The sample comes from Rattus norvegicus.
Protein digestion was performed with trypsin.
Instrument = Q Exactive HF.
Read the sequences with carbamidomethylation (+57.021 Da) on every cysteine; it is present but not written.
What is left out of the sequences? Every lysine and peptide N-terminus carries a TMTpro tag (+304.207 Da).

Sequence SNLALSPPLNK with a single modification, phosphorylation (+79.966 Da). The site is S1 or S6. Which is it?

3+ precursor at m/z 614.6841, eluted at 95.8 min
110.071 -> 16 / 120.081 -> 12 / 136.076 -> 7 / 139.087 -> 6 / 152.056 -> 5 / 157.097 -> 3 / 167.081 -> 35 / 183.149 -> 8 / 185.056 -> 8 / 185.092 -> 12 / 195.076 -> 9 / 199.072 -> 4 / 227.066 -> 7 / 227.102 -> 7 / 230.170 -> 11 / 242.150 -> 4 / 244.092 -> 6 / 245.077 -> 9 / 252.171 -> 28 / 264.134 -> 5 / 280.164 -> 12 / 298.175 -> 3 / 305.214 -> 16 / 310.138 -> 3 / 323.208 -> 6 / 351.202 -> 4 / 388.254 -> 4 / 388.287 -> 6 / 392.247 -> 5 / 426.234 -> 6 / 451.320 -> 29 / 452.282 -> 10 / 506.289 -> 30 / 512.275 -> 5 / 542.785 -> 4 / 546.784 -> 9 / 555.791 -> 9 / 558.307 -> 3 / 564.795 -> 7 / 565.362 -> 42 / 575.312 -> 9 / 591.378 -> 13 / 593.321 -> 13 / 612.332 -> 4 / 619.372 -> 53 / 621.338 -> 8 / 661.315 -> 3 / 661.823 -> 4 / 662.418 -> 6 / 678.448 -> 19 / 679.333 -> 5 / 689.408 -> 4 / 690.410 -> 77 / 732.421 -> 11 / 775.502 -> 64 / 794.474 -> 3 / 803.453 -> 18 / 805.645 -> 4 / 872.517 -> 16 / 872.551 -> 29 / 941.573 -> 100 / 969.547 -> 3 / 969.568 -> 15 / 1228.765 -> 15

The position is S6, as in SNLALS[Phospho]PPLNK. Agreement with b2 at 506.289, b3 at 619.372 and b4 at 690.410 is found for S6 but not for S1.

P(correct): 99%
Peaks accounted for: 941.573 (y6-98) | 690.410 (b4) | 775.502 (y4) | 619.372 (b3) | 565.362 (y2) | 506.289 (b2) | 872.551 (y5) | 451.320 (y1) | 678.448 (y3) | 305.214 (cleaved tag) | 872.517 (b6-98) | 969.568 (b7-98) | 591.378 (a3) | 662.418 (a4) | 392.247 (b1) | 388.254 (y4^2)